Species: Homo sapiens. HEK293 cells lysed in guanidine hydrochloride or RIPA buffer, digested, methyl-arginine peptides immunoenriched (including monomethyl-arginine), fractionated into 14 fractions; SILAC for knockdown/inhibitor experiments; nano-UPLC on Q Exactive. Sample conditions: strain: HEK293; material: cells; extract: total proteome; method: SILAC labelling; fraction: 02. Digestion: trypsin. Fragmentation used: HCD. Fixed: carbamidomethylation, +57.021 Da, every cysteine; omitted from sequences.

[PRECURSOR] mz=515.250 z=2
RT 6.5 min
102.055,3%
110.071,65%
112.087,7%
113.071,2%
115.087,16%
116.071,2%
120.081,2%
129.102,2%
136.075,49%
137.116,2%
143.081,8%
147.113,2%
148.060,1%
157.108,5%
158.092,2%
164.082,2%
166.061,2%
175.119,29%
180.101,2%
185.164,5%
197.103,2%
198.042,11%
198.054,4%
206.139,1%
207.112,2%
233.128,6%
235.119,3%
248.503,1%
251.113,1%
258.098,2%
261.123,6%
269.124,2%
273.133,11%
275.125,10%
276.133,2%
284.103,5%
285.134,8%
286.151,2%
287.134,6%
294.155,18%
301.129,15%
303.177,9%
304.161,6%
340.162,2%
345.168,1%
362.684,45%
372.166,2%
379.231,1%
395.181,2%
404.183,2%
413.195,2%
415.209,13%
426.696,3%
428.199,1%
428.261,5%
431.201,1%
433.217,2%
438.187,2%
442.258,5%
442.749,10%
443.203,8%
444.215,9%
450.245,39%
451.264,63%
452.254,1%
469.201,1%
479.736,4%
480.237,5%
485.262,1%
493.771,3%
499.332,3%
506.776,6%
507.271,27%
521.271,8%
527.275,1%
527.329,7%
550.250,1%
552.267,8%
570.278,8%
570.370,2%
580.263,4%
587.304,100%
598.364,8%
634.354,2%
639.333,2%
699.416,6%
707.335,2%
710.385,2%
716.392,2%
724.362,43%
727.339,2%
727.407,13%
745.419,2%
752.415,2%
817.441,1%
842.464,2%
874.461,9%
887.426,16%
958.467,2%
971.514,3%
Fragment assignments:
mz,ion
110.071,imm H
112.087,imm R-NH3
115.087,a2
120.081,imm F
136.075,imm Y
143.081,b2
157.108,y1-H2O
158.092,y1-NH3
175.119,y1
273.133,internal-YH-CO
275.125,internal-HH
276.133,internal-FQ
285.134,internal-HF
286.151,y2-NH3
294.155,y4^2
301.129,internal-YH
303.177,y2
362.684,y5^2
372.166,internal-AYH
413.195,internal-HFQ
415.209,a4
428.199,b7^2
433.217,y3-NH3
438.187,internal-YHH
443.203,b4
444.215,y6^2
450.245,y3
479.736,y7^2
550.250,internal-HHFQ
552.267,a5
570.278,y4-NH3
580.263,b5
587.304,y4
707.335,y5-NH3
724.362,y5
887.426,y6
958.467,y7
Peptide: AAYHHFQR, probability 0.90
Modified residues: none; Theoretical neutral mass: 1028.4940 Da; Share of listed intensity explained: 66%; Backbone bonds with an ion: 7 of 7; Organism: Homo sapiens; Precursor neutral mass: 1028.485 Da